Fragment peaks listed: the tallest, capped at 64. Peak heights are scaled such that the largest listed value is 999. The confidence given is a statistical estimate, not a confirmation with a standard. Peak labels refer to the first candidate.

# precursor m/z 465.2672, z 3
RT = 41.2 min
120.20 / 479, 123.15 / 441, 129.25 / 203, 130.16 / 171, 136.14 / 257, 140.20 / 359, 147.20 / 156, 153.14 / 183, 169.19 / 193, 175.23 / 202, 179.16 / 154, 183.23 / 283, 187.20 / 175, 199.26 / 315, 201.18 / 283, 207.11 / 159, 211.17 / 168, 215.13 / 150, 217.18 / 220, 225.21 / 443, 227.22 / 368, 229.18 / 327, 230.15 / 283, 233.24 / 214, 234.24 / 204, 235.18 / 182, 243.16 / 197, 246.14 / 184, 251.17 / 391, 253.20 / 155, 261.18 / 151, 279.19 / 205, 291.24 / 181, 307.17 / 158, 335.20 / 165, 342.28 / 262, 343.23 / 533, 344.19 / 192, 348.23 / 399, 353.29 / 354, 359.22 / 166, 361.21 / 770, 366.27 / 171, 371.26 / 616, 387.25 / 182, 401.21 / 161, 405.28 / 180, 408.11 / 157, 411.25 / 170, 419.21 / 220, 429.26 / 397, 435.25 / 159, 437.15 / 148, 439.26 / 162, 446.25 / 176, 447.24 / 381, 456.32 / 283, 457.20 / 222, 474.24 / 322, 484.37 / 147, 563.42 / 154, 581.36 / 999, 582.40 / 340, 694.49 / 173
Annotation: {"147.20": "y1", "217.18": "y2-NH3", "246.14": "b2", "361.21": "b3", "371.26": "y3", "474.24": "b4", "484.37": "y4", "563.42": "y5-H2O", "581.36": "y5", "582.40": "y5 M+1", "694.49": "y6"}
Leading candidate: MNDLLILPLHSK
Certainty: 99%
Mods: none | Molecular formula: C63H108N16O17S | Calculated mass: 1392.7799 Da | Precursor error: -0.1 ppm | Bond coverage: 8 of 11 | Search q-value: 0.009 | Taxon: Apis mellifera | Residues the ladder does not order: M1-N2, H10-S11

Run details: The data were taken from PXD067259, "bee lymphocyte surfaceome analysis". Sample organism: Apis mellifera. Hemolymph hemocytes pelleted, washed with EDTA-DPBS or EDTA-ABC, cell-surface shaving with trypsin 1 h at 37°C, supernatant further digested 16 h, Omix tip cleanup; nano LC (uPAC column) on Orbitrap Exploris 240, 60 min DDA shotgun. Sample conditions: material: hemocytes; extract: cell-surface tryptic shaving peptides. Proteins were digested with trypsin. Spectra from Orbitrap Exploris 240, fragmentation method HCD. Expect fragment mass errors of up to 0.5 m/z.